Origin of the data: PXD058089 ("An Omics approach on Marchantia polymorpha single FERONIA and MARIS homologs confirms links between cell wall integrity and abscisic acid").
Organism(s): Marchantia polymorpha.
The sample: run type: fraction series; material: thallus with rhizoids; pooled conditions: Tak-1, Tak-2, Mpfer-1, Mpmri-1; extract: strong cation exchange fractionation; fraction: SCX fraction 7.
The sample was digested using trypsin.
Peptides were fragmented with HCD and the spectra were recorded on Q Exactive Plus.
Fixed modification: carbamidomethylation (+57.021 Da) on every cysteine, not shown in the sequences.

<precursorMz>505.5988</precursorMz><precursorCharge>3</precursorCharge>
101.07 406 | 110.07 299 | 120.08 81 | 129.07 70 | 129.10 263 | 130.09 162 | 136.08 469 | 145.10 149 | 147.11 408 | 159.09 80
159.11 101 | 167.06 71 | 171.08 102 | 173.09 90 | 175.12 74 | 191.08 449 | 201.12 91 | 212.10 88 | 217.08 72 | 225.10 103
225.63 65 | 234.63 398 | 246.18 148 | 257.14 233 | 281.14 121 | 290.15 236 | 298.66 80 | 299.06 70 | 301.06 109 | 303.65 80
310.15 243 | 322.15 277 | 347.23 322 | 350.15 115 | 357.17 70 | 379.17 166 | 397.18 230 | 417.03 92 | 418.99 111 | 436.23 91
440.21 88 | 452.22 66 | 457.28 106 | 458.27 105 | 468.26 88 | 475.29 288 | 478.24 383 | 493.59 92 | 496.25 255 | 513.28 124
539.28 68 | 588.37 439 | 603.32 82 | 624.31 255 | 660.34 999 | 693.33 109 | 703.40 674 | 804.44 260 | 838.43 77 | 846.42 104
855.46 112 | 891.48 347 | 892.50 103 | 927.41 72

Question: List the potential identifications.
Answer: {"TAHSVQSTDLQTVK": 0.99}

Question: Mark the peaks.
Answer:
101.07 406 immonium Q | 110.07 299 immonium H | 120.08 81 n/a | 129.07 70 n/a | 129.10 263 y1-H2O+ | 130.09 162 y1-NH3+ | 136.08 469 n/a | 145.10 149 a2+ | 147.11 408 y1+ | 159.09 80 n/a
159.11 101 n/a | 167.06 71 n/a | 171.08 102 n/a | 173.09 90 b2+ | 175.12 74 n/a | 191.08 449 n/a | 201.12 91 internal TV | 212.10 88 n/a | 217.08 72 internal TD | 225.10 103 internal HS
225.63 65 n/a | 234.63 398 n/a | 246.18 148 y2+ | 257.14 233 n/a | 281.14 121 n/a | 290.15 236 n/a | 298.66 80 n/a | 299.06 70 n/a | 301.06 109 n/a | 303.65 80 b6-H2O++
310.15 243 b3+ | 322.15 277 n/a | 347.23 322 y3+ | 350.15 115 n/a | 357.17 70 internal DLQ | 379.17 166 b4-H2O+ | 397.18 230 b4+ | 417.03 92 n/a | 418.99 111 n/a | 436.23 91 n/a
440.21 88 n/a | 452.22 66 internal HSVQ | 457.28 106 y4-H2O+ | 458.27 105 n/a | 468.26 88 a5+ | 475.29 288 y4+ | 478.24 383 b5-H2O+ | 493.59 92 n/a | 496.25 255 b5+ | 513.28 124 n/a
539.28 68 n/a | 588.37 439 y5+ | 603.32 82 y11++ | 624.31 255 b6+ | 660.34 999 n/a | 693.33 109 b7-H2O+ | 703.40 674 y6+ | 804.44 260 y7+ | 838.43 77 n/a | 846.42 104 n/a
855.46 112 n/a | 891.48 347 y8+ | 892.50 103 n/a | 927.41 72 b9+

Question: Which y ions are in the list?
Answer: y1, y2, y3, y4, y5, y6, y7, y8 and y11.

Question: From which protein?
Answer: Nucleolar protein 16 (AXG93_285s1200, A0A176VSU2), residues 54 to 67.